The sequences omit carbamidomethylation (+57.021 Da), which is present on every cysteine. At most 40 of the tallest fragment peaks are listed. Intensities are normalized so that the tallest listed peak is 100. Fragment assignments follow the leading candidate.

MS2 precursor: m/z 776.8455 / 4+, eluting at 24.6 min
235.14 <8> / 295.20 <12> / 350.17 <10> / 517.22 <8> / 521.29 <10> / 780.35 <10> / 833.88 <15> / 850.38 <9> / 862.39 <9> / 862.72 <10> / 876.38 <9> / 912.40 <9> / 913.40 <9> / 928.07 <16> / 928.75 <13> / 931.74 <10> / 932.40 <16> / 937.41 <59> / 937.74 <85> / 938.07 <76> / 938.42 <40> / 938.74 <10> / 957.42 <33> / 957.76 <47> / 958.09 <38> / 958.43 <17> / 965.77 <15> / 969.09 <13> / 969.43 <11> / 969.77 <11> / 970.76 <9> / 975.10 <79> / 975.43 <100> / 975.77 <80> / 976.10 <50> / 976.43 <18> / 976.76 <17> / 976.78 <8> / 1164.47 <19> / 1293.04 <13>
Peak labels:
y2: 295.20
y4: 521.29
y24³⁺: 957.76
b2: 235.14
b3: 350.17
b16²⁺: 912.40
b20²⁺: 1164.47
b22²⁺: 1293.04
b24³⁺: 937.74
b25³⁺: 975.10
b17-H2O²⁺: 969.09
Best candidate: SFDSNKIESEEVYHGTMEEDKQPEIY, probability 90%
Modified residues: none | Mass error: -2.4 ppm | Intensity explained: 30% | Bonds covered: 7 of 25 | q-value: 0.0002 | Stretches of unproven order: S1-F2, S4-T16, M17-D20, K21-Q22, P23-E24

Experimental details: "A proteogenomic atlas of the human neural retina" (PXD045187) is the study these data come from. Source organism: Homo sapiens. Sample conditions: material: neural retina; clinical group: healthy (no visual impairment). The peptides result from digestion with chymotrypsin. These spectra were measured on timsTOF Pro 2. Low-resolution MS/MS; allow 0.5 m/z on fragment masses.